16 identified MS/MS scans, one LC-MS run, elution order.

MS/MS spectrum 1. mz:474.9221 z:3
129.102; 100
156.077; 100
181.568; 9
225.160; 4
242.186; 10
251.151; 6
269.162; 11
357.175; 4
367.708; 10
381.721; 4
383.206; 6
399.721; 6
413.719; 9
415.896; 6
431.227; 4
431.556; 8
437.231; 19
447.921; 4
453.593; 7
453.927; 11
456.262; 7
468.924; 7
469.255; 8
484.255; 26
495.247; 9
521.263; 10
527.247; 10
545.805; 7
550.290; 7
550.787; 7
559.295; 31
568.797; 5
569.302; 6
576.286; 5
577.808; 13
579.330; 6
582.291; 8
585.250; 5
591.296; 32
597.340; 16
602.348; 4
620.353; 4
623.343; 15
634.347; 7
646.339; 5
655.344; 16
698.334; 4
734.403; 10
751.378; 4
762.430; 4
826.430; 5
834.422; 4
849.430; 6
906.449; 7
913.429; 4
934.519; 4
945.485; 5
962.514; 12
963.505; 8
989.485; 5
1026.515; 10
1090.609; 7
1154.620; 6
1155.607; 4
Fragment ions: y1 (156.08); y2 (269.16); y3 (383.21); y4 (484.26); y5 (597.34); y6 (734.40); y6^2+ (367.71); y7 (849.43); y8 (906.45); y9^2+ (527.25); y10^2+ (591.30); y11^2+ (655.34); y11^3+ (437.23); b2 (242.19); b7 (826.43); b7^2+ (413.72); b10 (1154.62); b10^2+ (577.81); b11^2+ (634.35); y2-H2O (251.15); y5-H2O (579.33); y9-CH4SO (989.49); y9-CH4SO^2+ (495.25); y10-CH4SO^2+ (559.30); y10-H2O^2+ (582.29); y11-CH4SO^2+ (623.34); y11-H2O^2+ (646.34); b2-NH3 (225.16); b7-CH4SO (762.43); b10-CH4SO (1090.61); b10-H2O^2+ (568.80); parent-CH4SO^3+ (453.59); parent-H2O^3+ (468.92); parent-NH3^3+ (469.26); parent-CH4SO^3+ 13C (453.93); b10-H2O^2+ 13C (569.30)
Top hit: IKKM[Oxidation]GDHLTNLH (prob. 0.99)
Calculated monoisotopic mass: 1421.7449 Da

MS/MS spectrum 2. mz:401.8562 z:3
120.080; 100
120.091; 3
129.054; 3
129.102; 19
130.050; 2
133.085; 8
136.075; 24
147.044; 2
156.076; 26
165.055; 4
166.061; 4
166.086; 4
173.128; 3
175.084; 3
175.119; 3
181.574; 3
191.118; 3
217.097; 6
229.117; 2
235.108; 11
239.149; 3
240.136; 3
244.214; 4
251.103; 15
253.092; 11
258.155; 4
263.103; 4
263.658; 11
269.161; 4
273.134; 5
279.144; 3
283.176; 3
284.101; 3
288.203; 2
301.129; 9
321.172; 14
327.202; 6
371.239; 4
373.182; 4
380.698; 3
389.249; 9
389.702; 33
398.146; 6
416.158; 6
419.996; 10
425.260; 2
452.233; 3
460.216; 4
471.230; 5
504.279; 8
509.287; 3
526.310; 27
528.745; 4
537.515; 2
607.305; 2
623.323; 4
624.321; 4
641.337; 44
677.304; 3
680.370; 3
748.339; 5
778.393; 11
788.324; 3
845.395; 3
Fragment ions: y1 (156.08); y2 (269.16); y3 (425.26); y4 (526.31); y4^2+ (263.66); y5 (641.34); y5^2+ (321.17); y6 (778.39); y6^2+ (389.70); y7^2+ (471.23); y8^2+ (528.75); b2 (263.10); y4-NH3 (509.29); y5-H2O (623.32); y6-H2O^2+ (380.70); a2 (235.11); internal HD (253.09); internal TR (258.16); internal YH-CO (273.13); internal YH (301.13); internal TRI (371.24); internal DTR (373.18); internal DYH (416.16); imm. F (120.08); imm. Y (136.08)
Top hit: FDYHDTRIH (prob. 0.99)
Calculated monoisotopic mass: 1202.5469 Da

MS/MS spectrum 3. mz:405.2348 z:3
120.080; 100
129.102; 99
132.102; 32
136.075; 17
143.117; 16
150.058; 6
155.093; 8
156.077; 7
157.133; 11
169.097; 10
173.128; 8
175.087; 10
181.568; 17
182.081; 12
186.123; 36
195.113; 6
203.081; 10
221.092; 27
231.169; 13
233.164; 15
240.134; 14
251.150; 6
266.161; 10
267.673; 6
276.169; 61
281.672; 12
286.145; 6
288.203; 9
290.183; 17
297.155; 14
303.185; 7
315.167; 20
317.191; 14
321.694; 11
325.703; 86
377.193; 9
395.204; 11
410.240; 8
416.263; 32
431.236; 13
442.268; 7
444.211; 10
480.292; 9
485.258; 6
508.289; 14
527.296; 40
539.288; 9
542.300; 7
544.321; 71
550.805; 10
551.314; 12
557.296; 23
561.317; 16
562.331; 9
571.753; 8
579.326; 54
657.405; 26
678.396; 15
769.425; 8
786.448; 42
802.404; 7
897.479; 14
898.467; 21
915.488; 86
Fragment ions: y1 (132.10); y2 (288.20); y3 (416.26); y4 (544.32); y5 (657.41); y6 (786.45); y7 (915.49); y9^2+ (550.81); b5 (557.30); y4-NH3 (527.30); y6-NH3 (769.43); y7-H2O (897.48); y7-NH3 (898.47); y9-NH3^2+ (542.30); b4-H2O (410.24); b5-H2O (539.29); a2 (143.12); internal GKE-H2O (297.16); internal GKE (315.17); internal GKEE (444.21)
Top hit: IGKEEIQQRL (prob. 0.99)
Calculated monoisotopic mass: 1212.6826 Da

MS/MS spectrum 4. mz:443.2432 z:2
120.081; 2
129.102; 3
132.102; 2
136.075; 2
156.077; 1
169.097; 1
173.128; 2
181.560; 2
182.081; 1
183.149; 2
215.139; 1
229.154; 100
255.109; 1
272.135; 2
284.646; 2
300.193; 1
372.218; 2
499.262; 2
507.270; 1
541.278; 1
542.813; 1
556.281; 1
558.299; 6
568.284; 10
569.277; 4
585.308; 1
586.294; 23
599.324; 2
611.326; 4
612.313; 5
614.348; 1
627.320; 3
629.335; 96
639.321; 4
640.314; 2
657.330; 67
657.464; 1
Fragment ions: y1 (132.10); y2 (229.15); y3 (300.19); y7 (614.35); b2 (272.14); b5 (499.26); b6 (586.29); b7 (657.33); b2-NH3 (255.11); b6-H2O (568.28); b6-H2O^2+ (284.65); b7-H2O (639.32); a6 (558.30); a7 (629.34); internal AP (169.10)
Top hit: RDLGGSAPL (prob. 0.99)
Calculated monoisotopic mass: 884.4716 Da

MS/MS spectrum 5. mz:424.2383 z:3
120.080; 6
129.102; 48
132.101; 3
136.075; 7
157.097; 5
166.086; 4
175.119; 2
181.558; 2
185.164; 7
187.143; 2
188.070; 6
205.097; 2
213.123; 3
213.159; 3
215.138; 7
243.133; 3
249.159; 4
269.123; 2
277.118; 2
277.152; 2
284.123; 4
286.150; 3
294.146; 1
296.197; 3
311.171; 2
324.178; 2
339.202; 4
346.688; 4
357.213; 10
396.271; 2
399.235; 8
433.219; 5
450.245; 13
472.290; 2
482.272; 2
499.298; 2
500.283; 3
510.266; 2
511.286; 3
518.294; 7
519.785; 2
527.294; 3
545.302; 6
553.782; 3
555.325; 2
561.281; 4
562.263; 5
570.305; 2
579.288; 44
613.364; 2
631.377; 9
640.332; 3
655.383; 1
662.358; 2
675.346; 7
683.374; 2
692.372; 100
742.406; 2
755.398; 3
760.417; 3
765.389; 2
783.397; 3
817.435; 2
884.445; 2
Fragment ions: y1 (132.10); y4 (518.29); y5 (631.38); y6 (760.42); y7 (817.44); b3 (357.21); b5 (511.29); b6 (640.33); b9^2+ (519.79); b10^2+ (570.31); y2-H2O (215.14); y4-H2O (500.28); y5-H2O (613.36); y6-H2O (742.41); b3-H2O (339.20)
Top hit: KVEPGELRETL (prob. 0.90)
Calculated monoisotopic mass: 1269.6929 Da

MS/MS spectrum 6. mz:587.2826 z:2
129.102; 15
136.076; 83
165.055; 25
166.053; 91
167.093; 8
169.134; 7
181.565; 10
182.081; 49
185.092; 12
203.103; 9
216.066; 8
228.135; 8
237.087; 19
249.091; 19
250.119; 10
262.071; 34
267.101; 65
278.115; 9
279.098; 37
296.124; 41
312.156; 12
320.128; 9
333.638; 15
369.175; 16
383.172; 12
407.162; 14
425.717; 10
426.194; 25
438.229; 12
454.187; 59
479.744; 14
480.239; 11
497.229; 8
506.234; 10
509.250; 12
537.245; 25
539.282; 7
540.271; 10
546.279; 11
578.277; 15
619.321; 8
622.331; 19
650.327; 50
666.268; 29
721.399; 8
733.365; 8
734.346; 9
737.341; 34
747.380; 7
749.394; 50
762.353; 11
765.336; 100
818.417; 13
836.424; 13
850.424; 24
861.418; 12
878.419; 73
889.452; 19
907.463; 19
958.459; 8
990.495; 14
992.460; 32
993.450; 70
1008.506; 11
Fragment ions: y1 (166.05); y2 (267.10); b5 (537.25); b6 (650.33); b7 (749.39); b8 (836.42); b9 (907.46); b10 (1008.51); y2-CH4SO (203.10); y2-H2O (249.09); y3-H2O (320.13); y4-H2O (407.16); b8-H2O (818.42); b9-H2O (889.45); b10-H2O (990.50); a5 (509.25); a6 (622.33); a7 (721.40); parent-H2O^2+ (578.28)
Top hit: GDLNHLVSATM[Oxidation] (prob. 0.99)
Calculated monoisotopic mass: 1172.5496 Da

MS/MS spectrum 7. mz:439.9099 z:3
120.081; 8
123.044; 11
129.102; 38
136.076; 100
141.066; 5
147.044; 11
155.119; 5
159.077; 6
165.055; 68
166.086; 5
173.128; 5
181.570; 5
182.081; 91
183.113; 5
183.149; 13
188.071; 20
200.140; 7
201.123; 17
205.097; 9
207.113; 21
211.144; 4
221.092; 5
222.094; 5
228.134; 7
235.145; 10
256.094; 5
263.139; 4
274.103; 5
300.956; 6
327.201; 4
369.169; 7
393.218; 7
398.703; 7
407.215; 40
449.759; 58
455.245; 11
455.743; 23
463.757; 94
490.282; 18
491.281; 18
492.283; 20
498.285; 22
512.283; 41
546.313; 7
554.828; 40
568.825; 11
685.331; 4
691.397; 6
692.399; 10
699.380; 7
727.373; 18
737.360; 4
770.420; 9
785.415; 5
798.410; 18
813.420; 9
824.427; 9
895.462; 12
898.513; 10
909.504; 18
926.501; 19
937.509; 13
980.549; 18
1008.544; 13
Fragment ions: y1 (182.08); b2 (200.14); b8 (813.42); b8^2+ (407.22); b9 (926.50); b9^2+ (463.76); b10^2+ (512.28); b11^2+ (568.83); b2-NH3 (183.11); b3-H2O^2+ (120.08); b8-NH3^2+ (398.70); b9-NH3^2+ (455.25); a9 (898.51); imm. Y (136.08)
Top hit: KAGAAERELPLY (prob. 0.90)
Calculated monoisotopic mass: 1316.7089 Da

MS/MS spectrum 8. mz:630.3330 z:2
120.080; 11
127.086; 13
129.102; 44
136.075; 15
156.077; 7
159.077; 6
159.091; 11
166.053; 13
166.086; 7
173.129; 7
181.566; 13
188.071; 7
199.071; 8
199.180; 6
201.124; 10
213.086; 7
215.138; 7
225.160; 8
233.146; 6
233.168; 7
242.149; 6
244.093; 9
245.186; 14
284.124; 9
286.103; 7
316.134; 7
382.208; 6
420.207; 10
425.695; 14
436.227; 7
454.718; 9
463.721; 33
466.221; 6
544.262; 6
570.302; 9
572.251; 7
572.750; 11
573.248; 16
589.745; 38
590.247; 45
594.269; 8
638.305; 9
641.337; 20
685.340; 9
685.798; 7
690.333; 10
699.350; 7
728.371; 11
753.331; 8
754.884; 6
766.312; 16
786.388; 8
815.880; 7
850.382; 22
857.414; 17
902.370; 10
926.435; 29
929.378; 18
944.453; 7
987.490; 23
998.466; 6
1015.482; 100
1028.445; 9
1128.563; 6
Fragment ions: y2 (245.19); b6 (570.30); b7 (641.34); b8 (728.37); b9 (857.41); b10 (944.45); b11 (1015.48); b12 (1128.56); b9-H2O^2+ (420.21); b10-H2O (926.44); b10-H2O^2+ (463.72); b11-NH3 (998.47); a11 (987.49); internal AVA (242.15); internal AGD (244.09)
Top hit: RAVAGDASESALL (prob. 0.99)
Calculated monoisotopic mass: 1258.6517 Da

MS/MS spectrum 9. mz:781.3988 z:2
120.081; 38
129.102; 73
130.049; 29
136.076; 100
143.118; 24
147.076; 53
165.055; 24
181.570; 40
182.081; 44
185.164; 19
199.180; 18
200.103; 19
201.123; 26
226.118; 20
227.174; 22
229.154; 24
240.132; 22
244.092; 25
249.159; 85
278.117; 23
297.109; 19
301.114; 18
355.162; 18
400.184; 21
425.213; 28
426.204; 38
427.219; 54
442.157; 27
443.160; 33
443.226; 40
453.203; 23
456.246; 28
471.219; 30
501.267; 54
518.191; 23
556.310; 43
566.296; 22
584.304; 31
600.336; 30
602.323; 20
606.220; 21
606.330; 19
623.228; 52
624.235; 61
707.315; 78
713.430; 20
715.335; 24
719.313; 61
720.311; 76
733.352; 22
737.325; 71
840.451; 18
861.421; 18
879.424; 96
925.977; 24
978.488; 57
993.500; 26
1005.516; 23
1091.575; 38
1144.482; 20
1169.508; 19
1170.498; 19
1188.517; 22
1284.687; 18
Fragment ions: y1 (147.08); y2 (278.12); y5 (606.33); y8 (879.42); y9 (978.49); y10 (1091.58); b4 (301.11); b6 (471.22); b7 (584.30); b14 (1284.69); y1-NH3 (130.05); y8-H2O (861.42); b7-H2O (566.30); a6 (443.23); a7 (556.31)
Top hit: AGGDGLLVGSEKVTMQ (prob. 0.90)
Calculated monoisotopic mass: 1560.7818 Da

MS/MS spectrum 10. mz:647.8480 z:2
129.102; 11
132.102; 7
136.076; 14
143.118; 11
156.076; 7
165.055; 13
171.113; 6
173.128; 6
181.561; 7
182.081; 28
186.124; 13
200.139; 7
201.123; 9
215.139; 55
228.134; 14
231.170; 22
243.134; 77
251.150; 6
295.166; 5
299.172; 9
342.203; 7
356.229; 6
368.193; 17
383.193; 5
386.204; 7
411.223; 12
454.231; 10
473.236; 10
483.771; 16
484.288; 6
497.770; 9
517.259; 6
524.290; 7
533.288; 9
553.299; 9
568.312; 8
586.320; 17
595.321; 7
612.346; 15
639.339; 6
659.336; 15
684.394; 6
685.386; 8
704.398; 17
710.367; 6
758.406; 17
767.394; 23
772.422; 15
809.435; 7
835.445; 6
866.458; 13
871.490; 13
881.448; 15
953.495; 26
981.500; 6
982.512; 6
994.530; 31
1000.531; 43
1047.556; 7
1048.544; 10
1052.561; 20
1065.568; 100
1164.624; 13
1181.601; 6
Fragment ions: y1 (182.08); y2 (295.17); y6 (710.37); y7 (767.39); y8 (866.46); y9 (953.50); y10 (1052.56); y11 (1181.60); b2 (243.13); b3 (342.20); b10 (1000.53); b4-H2O (411.22); b10-H2O (982.51); a2 (215.14); parent-NH3^2+ (639.34); internal VGKA (356.23); imm. Y (136.08)
Top hit: LEVSVGKATDIY (prob. 0.99)
Calculated monoisotopic mass: 1293.6816 Da

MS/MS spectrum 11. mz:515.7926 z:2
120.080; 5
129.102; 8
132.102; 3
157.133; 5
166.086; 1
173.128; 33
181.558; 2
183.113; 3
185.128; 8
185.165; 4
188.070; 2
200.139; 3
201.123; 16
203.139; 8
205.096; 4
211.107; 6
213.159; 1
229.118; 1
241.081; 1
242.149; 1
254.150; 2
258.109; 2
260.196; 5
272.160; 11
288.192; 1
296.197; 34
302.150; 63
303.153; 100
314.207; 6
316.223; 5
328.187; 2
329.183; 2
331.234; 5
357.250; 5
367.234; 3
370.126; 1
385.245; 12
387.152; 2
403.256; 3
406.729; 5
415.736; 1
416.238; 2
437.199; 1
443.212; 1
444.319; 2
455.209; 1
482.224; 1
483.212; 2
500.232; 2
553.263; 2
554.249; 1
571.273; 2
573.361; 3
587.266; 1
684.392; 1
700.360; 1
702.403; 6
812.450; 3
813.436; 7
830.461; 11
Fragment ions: y1 (132.10); y2 (260.20); y3 (331.23); y4 (444.32); y5 (573.36); y6 (702.40); y7 (830.46); y7^2+ (415.74); b2 (201.12); b3 (329.18); b5 (587.27); y3-NH3 (314.21); y6-H2O (684.39); y7-H2O (812.45); y7-NH3 (813.44); y7-H2O^2+ (406.73); b2-H2O (183.11); a2 (173.13); internal QEE (387.15); internal EEIA (443.21); internal LQEE (500.23)
Top hit: SLQEEIAKL (prob. 0.99)
Calculated monoisotopic mass: 1029.5706 Da

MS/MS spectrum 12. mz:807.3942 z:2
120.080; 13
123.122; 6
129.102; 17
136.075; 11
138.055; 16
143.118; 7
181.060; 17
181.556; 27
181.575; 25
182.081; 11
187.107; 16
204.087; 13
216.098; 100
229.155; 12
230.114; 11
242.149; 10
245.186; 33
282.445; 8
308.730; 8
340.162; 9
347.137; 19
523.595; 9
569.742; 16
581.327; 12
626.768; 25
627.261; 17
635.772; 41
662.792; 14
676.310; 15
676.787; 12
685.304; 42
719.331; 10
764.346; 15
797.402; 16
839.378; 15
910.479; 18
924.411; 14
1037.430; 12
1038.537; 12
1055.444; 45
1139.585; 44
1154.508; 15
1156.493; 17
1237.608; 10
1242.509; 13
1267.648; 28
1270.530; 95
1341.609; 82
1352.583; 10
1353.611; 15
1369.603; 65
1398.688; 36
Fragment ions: y2 (245.19); y7 (797.40); y8 (910.48); y9 (1038.54); y10 (1139.59); y11 (1267.65); y12 (1398.69); b2 (216.10); b3 (347.14); b9 (1055.44); b10 (1156.49); b11 (1270.53); b12 (1369.60); b9-H2O (1037.43); b12-NH3 (1352.58); a12 (1341.61); internal QT (230.11); internal QI (242.15)
Top hit: SQMQTQISETNVIL and a sodium ion in place of a proton (+21.982 Da), position not fixed by the fragments (prob. 0.90)

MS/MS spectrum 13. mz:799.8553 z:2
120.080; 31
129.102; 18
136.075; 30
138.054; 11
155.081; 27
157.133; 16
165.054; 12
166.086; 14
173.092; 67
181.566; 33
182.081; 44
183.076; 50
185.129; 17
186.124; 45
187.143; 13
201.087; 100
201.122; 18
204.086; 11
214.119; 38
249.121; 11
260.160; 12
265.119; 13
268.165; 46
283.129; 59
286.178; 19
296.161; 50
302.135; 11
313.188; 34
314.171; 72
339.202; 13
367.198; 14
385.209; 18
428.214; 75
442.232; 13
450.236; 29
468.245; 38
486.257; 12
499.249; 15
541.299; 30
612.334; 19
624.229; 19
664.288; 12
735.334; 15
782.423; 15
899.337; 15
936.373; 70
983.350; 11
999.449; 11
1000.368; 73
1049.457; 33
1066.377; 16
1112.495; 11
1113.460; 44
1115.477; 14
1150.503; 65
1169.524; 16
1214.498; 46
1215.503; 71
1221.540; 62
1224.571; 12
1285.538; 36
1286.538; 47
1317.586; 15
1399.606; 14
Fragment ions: y1 (182.08); y2 (283.13); y5 (624.23); y7 (899.34); y8 (1000.37); y9 (1113.46); y10 (1214.50); y11 (1285.54); b2 (201.09); b3 (314.17); b4 (385.21); b5 (486.26); b10 (1112.50); b11 (1169.52); y2-H2O (265.12); y8-CH4SO (936.37); y8-NH3 (983.35); y9-CH4SO (1049.46); y10-CH4SO (1150.50); y11-CH4SO (1221.54); b2-H2O (183.08); b3-H2O (296.16); b4-H2O (367.20); b5-H2O (468.25); b13-H2O (1399.61); a2 (173.09); a3 (286.18); internal AL-CO (157.13); internal AL (185.13); imm. F (120.08); imm. Y (136.08); y11 13C (1286.54)
Top hit: EALATITM[Oxidation]QDGFTY and a sodium ion in place of a proton (+21.982 Da), position not fixed by the fragments (prob. 0.90)

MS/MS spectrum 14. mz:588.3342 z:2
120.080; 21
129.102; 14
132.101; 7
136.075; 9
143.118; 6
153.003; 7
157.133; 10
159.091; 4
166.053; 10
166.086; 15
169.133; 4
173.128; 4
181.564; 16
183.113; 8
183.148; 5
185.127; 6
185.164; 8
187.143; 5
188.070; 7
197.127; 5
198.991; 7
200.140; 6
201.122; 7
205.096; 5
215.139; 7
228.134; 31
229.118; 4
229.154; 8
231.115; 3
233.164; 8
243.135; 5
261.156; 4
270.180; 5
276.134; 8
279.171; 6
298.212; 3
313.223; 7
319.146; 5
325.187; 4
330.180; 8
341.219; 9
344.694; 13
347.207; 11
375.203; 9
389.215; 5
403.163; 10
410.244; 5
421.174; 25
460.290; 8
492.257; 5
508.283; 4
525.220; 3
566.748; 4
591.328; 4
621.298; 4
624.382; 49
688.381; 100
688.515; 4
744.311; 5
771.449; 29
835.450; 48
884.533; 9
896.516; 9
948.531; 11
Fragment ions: y1 (166.05); y4 (492.26); y5 (591.33); y6 (688.38); y6^2+ (344.69); y7 (835.45); y8 (948.53); b3 (228.13); b4 (341.22); y2-CH4SO (215.14); y6-CH4SO (624.38); y7-CH4SO (771.45); y8-CH4SO (884.53); a3 (200.14); a4 (313.22); internal GVI (270.18); imm. F (120.08)
Top hit: AGVIFPVGRLM[Oxidation] (prob. 0.90)
Calculated monoisotopic mass: 1174.6533 Da

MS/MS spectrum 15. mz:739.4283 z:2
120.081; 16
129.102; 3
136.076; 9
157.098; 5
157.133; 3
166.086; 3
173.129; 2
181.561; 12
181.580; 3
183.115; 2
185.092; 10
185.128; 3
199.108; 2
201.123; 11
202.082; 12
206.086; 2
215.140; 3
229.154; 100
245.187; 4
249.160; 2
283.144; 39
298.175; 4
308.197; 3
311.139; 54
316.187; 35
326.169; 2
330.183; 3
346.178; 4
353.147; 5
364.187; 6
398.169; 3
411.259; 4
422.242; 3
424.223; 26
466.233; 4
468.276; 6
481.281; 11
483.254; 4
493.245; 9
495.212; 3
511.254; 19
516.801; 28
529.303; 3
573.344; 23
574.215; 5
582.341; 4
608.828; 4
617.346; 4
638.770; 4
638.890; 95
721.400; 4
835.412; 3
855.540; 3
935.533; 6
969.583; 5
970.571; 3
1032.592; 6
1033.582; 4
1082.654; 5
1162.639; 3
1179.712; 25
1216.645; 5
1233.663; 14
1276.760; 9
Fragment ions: y2 (245.19); y9 (855.54); y10 (969.58); y11 (1082.65); y12 (1179.71); y13 (1276.76); y13^2+ (638.89); b2 (202.08); b12 (1162.64); b13 (1233.66); b13^2+ (617.35); b13-NH3 (1216.65); b13-NH3^2+ (608.83); internal PPL (308.20); internal NPPL (422.24)
Top hit: SNPPLNGARIAAAIL (prob. 0.99)
Calculated monoisotopic mass: 1476.8413 Da

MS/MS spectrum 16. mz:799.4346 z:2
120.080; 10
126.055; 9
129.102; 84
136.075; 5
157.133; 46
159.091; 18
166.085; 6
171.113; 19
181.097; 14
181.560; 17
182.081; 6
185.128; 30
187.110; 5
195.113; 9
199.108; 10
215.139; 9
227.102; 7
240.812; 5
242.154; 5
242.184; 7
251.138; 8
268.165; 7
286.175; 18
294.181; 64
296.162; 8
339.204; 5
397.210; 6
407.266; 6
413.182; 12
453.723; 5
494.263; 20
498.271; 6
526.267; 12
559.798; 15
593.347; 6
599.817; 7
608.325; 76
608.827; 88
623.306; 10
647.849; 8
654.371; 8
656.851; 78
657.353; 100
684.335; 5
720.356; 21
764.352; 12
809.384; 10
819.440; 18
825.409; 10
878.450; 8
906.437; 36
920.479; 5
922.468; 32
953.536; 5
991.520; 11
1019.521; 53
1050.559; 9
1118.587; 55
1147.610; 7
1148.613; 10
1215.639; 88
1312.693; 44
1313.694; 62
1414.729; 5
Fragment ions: y1 (166.09); y2 (294.18); y3 (407.27); y4 (593.35); y6 (819.44); y7 (920.48); y9 (1118.59); y9^2+ (559.80); y10 (1215.64); y10^2+ (608.33); y11 (1312.69); y11^2+ (656.85); b2 (185.13); b3 (286.18); y11-H2O^2+ (647.85); b3-H2O (268.17); a2 (157.13); internal TP-CO (171.11); internal TP-H2O (181.10); internal PP (195.11); internal TP (199.11); internal LT (215.14); internal PE (227.10); internal TPP (296.16); internal PPTT (397.21); internal PEW (413.18); internal PPPTT (494.26); internal PEWI (526.27); internal PPTTPE (623.31); imm. F (120.08); imm. W (159.09); y10^2+ 13C (608.83); y11^2+ 13C (657.35); y11 13C (1313.69)
Top hit: ALTPPPTTPEWIKF (prob. 0.99)
Calculated monoisotopic mass: 1596.8552 Da

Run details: Taxonomy: Homo sapiens. For digestion, chymotrypsin was used. The fragmentation method was HCD, and the measurements were made on Orbitrap Eclipse.